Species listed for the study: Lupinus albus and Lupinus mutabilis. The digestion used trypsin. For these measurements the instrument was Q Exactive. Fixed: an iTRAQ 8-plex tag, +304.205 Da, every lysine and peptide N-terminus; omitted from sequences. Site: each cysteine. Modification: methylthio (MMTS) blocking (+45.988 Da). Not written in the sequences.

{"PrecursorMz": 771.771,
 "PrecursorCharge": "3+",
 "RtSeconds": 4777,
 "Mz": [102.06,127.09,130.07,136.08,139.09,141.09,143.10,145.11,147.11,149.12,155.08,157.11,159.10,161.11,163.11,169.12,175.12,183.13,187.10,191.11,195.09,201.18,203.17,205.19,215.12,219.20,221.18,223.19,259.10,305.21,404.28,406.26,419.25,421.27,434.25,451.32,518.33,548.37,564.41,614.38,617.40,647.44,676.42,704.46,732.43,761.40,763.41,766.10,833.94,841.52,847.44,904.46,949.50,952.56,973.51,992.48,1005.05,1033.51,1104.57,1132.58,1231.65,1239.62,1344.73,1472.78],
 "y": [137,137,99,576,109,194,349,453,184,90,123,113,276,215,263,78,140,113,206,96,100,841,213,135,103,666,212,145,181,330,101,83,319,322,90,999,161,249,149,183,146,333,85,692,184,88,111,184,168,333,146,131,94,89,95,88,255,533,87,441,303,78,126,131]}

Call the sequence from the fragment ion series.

A neutral mass of 2312.291 Da follows from the precursor at m/z 771.771 with charge 3+.

y ladder, read from the C-terminal end, beginning with water plus a proton (19.018):
y1 451.32: +432.30 = K(+304.21)
y3 647.44: +196.12 = possibly P + V (order not shown)
y4 704.46: +57.02 = G
y5 841.52: +137.06 = H
The whole peptide (MH+) lies 1471.78 above the last y ion, matching a gap (residues unknown)

b series from the N-terminal end, starting value H+ (1.007):
b1 419.25: +418.24 = N with the terminal +304.21
b2 518.33: +99.08 = V
b3 617.40: +99.07 = V
b4 732.43: +115.03 = D
b5 847.44: +115.01 = D
b6 904.46: +57.02 = G
b7 1033.51: +129.05 = E
b8 1132.58: +99.07 = V
b9 1231.65: +99.07 = V
b10 1344.73: +113.08 = L/I
b11 1472.78: +128.05 = Q

Sequence with mass gaps: NVVDDGEVVLQHG(196.12 Da)K. Leu and Ile weigh the same, so both are written L.

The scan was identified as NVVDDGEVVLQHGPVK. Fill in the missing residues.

Gap 196.12 -> PV (196.121)
The whole peptide comes to 2312.295 Da, against 2312.291 measured.

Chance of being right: 99%
Peaks accounted for: immonium E 102.06, cleaved tag 305.21, b1 419.25, y5++ 421.27, y1 451.32, b2 518.33, b3 617.40, y3 647.44, y4 704.46, b4 732.43, prec-NH3+++ 766.10, b13++ 833.94, y5 841.52, b5 847.44, b6 904.46, y6-NH3 952.56, b7 1033.51, b8 1132.58, b9 1231.65, b10 1344.73, b11 1472.78